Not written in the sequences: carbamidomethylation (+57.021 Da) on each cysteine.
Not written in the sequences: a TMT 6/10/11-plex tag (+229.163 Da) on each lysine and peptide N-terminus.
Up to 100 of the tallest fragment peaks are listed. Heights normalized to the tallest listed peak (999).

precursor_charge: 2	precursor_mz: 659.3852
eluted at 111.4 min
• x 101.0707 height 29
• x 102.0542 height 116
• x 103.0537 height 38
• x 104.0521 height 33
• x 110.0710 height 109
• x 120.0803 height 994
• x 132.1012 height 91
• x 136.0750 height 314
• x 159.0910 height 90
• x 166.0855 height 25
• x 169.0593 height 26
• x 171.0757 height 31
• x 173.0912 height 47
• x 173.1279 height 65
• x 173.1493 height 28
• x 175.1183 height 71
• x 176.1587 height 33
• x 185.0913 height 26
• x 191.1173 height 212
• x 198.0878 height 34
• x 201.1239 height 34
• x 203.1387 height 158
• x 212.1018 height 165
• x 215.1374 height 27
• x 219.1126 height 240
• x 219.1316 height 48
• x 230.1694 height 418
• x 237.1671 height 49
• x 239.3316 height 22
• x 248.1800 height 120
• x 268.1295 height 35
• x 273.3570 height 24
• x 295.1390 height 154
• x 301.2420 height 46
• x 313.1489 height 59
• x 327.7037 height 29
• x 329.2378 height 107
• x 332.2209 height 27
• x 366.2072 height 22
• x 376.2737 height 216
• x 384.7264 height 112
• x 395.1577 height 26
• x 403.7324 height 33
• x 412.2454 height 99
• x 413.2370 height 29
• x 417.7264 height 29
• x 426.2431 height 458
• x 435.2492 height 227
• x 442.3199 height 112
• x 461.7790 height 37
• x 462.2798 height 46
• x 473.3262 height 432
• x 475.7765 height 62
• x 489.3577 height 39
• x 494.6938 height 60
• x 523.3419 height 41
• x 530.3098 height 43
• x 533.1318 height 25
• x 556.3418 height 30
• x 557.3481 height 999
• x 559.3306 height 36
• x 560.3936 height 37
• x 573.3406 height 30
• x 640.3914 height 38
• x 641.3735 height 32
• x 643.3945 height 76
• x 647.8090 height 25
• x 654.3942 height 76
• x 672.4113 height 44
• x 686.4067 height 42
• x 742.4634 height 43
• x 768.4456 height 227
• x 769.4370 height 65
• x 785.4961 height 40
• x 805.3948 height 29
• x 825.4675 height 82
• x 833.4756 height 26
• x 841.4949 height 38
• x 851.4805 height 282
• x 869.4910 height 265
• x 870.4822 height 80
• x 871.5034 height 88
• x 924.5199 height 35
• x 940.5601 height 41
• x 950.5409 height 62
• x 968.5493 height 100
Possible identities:
1. VLDPNTVFAL [0.99]
Modified residues: only the fixed ones; Molecular formula: C59[13C]4H101N12[15N]O17; Calculated monoisotopic mass: 1316.7543 Da; Precursor error: +1.2 ppm; Matched intensity: 46%; Bond coverage: 9 of 9; Protein's organism: Bos taurus
Fragment annotation:
557.3481,b3
120.0803,F immonium
230.1694,intact tag
851.4805,b6-18
869.4910,b6
768.4456,b5
203.1387,y2
295.1390,internal-PNT-18
442.3199,b2
329.2378,b1
968.5493,b7
132.1012,y1
654.3942,b4
950.5409,b7-18
313.1489,internal-PNT
301.2420,a1
940.5601,a7
841.4949,a6

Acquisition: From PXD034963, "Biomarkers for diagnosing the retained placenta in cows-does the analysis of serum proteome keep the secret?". Derived from Bos taurus. Sample conditions: material: serum; time: 12-24 h after calving; mixed groups: retained placenta and physiologic puerperium samples plus pooled internal standard. For digestion, trypsin was used. The spectra were recorded on Q Exactive.